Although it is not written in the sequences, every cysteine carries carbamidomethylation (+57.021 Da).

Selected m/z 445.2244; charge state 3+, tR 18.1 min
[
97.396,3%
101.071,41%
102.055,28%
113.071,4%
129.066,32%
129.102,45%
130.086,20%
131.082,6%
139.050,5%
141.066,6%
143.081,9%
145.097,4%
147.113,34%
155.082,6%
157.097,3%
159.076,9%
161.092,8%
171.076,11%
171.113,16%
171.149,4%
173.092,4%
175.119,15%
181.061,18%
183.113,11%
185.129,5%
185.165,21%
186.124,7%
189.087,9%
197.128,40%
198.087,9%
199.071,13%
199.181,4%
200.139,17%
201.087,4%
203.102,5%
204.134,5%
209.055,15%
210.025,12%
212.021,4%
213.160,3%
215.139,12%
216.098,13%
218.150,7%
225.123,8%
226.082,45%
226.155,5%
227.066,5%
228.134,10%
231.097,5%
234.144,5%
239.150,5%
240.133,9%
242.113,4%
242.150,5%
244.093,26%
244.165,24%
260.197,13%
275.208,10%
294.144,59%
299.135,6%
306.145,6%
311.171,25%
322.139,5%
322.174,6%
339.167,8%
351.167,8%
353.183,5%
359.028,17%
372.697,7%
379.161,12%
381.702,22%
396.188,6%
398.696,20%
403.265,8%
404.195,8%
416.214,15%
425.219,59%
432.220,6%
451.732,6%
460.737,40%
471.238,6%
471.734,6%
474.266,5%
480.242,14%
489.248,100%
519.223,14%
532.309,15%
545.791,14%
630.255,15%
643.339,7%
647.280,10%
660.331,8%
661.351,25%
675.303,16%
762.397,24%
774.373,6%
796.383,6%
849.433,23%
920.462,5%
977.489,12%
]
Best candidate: ENIGASTEEQKK
Assignment confidence: 0.99
Other possibilities: -
PTMs: none
Calculated mass: 1332.6521 Da
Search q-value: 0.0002
Source protein: EF-hand domain-containing protein (PLOB_00000803, A0ABN8N4I7)
Location: 319-330
Observed mass: 1332.651 Da
Peak labels: Q immonium (101.071), a1 (102.055), int(GA) (129.066), y1-H2O (129.102), y1-NH3 (130.086), int(AS-CO) (131.082), int(AS-H2O) (141.066), y1 (147.113), int(AS) (159.076), int(ST-CO) (161.092), int(ST-H2O) (171.076), int(IG) (171.113), int(ST) (189.087), int(NI-CO) (200.139), int(TE-CO) (203.102), a2 (216.098), b2-H2O (226.082), b2-NH3 (227.066), int(NI) (228.134), int(TE) (231.097), int(IGA) (242.150), b2 (244.093), y2 (275.208), y5-H2O 2+ (322.174), b3-H2O (339.167), y6-H2O 2+ (372.697), y6 2+ (381.702), b4-H2O (396.188), y3 (403.265), y7-H2O 2+ (416.214), y7 2+ (425.219), y8-H2O 2+ (451.732), y8 2+ (460.737), y9-H2O 2+ (480.242), y9 2+ (489.248), y4 (532.309), y10 2+ (545.791), y5-H2O (643.339), y5 (661.351), y6 (762.397), y7 (849.433), y8 (920.462), y9 (977.489)

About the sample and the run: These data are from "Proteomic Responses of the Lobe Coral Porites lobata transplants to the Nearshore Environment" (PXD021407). The sample under study is from Porites lobata. Reciprocal transplant experiment with lobe coral colonies from a polluted nearshore site and a less polluted offshore site, testing whether the populations are locally adapted. Fragments of three colonies per population were back- or cross-transplanted for 30 days (4 origin-by-site treatments) and the coral host proteome was compared. Experimental condition: material: coral fragment; extract: host S9 post-mitochondrial protein fraction, tryptic digest. The digesting enzyme was trypsin. MS/MS on Q Exactive, fragmentation by HCD.